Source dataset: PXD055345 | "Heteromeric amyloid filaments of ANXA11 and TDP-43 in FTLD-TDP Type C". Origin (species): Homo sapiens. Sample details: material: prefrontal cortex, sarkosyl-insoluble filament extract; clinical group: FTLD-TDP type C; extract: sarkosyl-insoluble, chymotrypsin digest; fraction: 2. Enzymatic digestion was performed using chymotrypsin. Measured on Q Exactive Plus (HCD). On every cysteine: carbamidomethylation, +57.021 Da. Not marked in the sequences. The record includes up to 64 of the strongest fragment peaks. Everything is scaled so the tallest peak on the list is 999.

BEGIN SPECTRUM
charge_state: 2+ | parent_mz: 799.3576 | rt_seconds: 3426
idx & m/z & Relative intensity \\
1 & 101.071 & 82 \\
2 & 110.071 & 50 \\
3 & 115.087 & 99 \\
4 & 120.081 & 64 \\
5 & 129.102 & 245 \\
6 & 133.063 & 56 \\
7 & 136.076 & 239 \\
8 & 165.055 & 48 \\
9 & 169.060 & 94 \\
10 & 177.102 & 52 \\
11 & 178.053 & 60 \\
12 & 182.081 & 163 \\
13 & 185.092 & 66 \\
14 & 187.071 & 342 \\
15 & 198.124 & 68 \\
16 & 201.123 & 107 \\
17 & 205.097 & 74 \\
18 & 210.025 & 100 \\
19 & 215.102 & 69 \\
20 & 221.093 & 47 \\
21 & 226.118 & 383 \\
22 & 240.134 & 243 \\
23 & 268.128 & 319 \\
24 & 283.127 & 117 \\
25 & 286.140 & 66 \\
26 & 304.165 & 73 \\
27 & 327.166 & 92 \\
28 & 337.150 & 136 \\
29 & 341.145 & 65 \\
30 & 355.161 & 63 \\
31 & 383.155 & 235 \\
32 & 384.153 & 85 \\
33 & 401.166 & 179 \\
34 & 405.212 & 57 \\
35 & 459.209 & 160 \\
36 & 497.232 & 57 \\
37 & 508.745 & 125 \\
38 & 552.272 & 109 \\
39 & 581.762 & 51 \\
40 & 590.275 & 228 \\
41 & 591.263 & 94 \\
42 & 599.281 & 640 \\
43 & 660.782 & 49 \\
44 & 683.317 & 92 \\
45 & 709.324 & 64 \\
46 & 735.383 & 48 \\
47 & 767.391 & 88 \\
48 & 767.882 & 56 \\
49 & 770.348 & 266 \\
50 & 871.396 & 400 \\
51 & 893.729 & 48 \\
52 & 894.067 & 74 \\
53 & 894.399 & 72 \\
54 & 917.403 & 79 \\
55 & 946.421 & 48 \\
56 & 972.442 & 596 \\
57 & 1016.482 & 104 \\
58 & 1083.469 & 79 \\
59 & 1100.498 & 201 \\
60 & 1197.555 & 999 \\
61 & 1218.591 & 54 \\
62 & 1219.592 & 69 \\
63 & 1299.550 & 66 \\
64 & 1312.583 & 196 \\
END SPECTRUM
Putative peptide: EGVDPQTTSMRDVY
Probability: 99%
Calculated mass: 1596.7090 Da; Precursor error: -5.2 ppm; Backbone bonds with an ion: 10 of 13; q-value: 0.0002; Neutral mass: 1596.701 Da; Residues whose order the peaks leave open: E1-G2, R11-V13
Fragment assignments: 101.07 (immonium Q), 136.08 (immonium Y), 169.06 (b2-H2O), 182.08 (y1), 187.07 (b2), 198.12 (int(PQ-CO)), 215.10 (int(VD)), 226.12 (int(PQ)), 268.13 (b3-H2O), 286.14 (b3), 327.17 (int(PQT)), 341.15 (int(DPQ)), 383.16 (b4-H2O), 401.17 (b4), 552.27 (y4), 590.28 (y10-H2O++), 599.28 (y10++), 683.32 (y5), 770.35 (y6), 871.40 (y7), 972.44 (y8), 1083.47 (y9-NH3), 1100.50 (y9), 1197.56 (y10), 1299.55 (b12-H2O), 1312.58 (y11)